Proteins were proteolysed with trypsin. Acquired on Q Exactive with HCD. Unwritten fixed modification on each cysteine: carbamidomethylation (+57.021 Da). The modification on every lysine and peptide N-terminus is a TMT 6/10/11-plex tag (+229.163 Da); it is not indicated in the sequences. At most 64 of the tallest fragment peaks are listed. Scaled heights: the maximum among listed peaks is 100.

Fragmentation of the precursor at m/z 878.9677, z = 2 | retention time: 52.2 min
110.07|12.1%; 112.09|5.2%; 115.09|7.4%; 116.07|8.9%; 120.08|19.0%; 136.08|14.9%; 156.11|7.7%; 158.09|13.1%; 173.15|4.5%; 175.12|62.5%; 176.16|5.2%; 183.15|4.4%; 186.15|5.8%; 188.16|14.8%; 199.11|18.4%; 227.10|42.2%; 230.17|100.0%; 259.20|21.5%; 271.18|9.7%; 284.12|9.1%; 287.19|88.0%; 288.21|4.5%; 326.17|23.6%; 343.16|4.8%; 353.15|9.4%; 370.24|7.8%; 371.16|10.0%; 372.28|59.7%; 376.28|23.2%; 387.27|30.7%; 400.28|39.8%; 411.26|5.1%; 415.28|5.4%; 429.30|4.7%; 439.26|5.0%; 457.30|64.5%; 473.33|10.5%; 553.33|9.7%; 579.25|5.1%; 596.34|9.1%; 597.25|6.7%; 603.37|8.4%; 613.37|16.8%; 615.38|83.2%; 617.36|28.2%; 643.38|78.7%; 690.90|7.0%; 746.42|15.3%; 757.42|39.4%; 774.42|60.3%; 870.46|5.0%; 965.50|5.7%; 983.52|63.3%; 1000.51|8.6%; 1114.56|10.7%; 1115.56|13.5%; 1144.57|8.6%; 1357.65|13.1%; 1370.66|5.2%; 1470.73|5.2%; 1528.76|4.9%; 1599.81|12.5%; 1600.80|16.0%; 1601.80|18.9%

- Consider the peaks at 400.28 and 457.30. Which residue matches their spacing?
  It works out to 57.02, which fits glycine (G) (residue mass 57.02).

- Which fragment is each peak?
  * 175.12 = y1 +R
* 288.21 = y2 +L
* 387.27 = y3 +V
* 613.37 = y5 +PE
* 757.42 = y7 +GS
* 983.52 = y9 +PE
* 1114.56 = y10 +M
* 1357.65 = y12 +GW
* 1470.73 = y13 +I
* 287.19 = b1 +G
* 400.28 = b2 +I
* 457.30 = b3 +G
* 643.38 = b4 +W
* 774.42 = b5 +M
* 1000.51 = b7 +PE
* 1144.57 = b9 +GS
* 1370.66 = b11 +PE
* 158.09 = y1-NH3
* 271.18 = y2-NH3
* 370.24 = y3-NH3
* 596.34 = y5-NH3
* 965.50 = y9-H2O
* 259.20 = a1
* 372.28 = a2
* 429.30 = a3
* 615.38 = a4
* 746.42 = a5
* 870.46 = p-NH3++
* 199.11 = internal PE-CO
* 227.10 = internal PE
* 284.12 = internal PEG
* 326.17 = internal PEV
* 371.16 = internal PEGS
* 439.26 = internal PEVL
* 597.25 = internal PEGSPE
* 112.09 = Imm-R-NH3
* 230.17 = cleaved tag
* 1115.56 = y10 M+1

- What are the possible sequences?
  GIGWMPEGSPEVLR - 0.99

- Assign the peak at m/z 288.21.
  mz=288.21; ion=y2; description=the last 2 residues (LR), charge 1+

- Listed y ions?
  y1, y2, y3, y5, y7, y9, y10, y12 and y13.